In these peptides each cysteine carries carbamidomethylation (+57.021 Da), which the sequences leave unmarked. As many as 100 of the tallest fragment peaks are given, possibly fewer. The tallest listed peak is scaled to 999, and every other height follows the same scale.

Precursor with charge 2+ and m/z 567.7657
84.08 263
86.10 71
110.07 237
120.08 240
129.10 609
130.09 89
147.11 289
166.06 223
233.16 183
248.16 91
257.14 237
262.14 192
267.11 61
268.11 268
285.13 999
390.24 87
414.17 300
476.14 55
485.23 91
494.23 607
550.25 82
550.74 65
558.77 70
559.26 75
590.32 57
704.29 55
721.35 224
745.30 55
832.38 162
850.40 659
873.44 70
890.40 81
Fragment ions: 147.11 (y1 +K), 262.14 (y2 +D), 390.24 (y3 +K), 590.32 (y5 +AE), 721.35 (y6 +M), 850.40 (y7 +E), 494.23 (y8 2+ +H), 285.13 (b2 +FH), 414.17 (b3 +E), 745.30 (b6 +MAE), 129.10 (y1-H2O), 130.09 (y1-NH3), 832.38 (y7-H2O), 485.23 (y8-H2O 2+), 257.14 (a2), 558.77 (parent-H2O 2+), 267.11 (internal HE), 84.08 (immonium K-NH3), 110.07 (immonium H), 120.08 (immonium F), 559.26 (parent-H2O 2+ isotope)
Proposed peptide: FHEMAEKDK (near certain)
Formula: C49H75N13O16S | Precursor error: -0.6 ppm | Explained intensity: 82% | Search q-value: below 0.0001

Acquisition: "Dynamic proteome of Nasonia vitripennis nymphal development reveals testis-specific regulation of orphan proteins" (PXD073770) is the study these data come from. In terms of species, the sample is from Nasonia vitripennis. enzyme=trypsin. Measurements were performed with Q Exactive HF as the instrument.